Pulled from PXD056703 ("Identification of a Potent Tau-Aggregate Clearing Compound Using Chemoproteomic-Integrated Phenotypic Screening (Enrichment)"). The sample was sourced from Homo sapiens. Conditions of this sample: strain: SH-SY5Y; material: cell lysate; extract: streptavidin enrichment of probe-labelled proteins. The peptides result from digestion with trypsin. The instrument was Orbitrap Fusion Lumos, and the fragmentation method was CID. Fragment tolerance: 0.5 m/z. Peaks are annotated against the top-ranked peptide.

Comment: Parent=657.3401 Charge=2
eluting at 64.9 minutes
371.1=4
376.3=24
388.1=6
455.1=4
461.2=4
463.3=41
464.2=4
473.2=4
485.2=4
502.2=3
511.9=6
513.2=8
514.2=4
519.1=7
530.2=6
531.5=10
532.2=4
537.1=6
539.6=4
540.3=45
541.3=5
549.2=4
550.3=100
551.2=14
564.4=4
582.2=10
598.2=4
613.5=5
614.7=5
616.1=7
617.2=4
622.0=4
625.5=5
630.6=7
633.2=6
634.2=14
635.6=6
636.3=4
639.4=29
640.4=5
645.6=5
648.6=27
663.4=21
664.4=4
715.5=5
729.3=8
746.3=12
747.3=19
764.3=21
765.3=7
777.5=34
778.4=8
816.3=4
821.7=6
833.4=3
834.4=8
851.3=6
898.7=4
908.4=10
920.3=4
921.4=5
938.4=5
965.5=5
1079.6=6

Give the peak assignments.
376.3 [y1]; 463.3 [y2]; 550.3 [y3]; 663.4 [y4]; 777.5 [y5]; 908.4 [y6]; 965.5 [y7]; 1079.6 [y9]; 540.3 [y9^2]; 537.1 [b6]; 764.3 [b8]; 851.3 [b9]; 938.4 [b10]; 531.5 [y9-H2O^2]; 388.1 [b5-H2O]; 519.1 [b6-H2O]; 633.2 [b7-H2O]; 634.2 [b7-NH3]; 746.3 [b8-H2O]; 747.3 [b8-NH3]; 833.4 [b9-H2O]; 834.4 [b9-NH3]; 920.3 [b10-H2O]; 921.4 [b10-NH3]; 648.6 [p-H2O^2]; 464.2 [y2 13C]; 551.2 [y3 13C]; 664.4 [y4 13C]; 765.3 [b8 13C]; 778.4 [y5 13C]

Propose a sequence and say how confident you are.
- SFGGGMNLSSK[TMT6plex], probability 99%

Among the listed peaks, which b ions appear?
b6, b8, b9 and b10.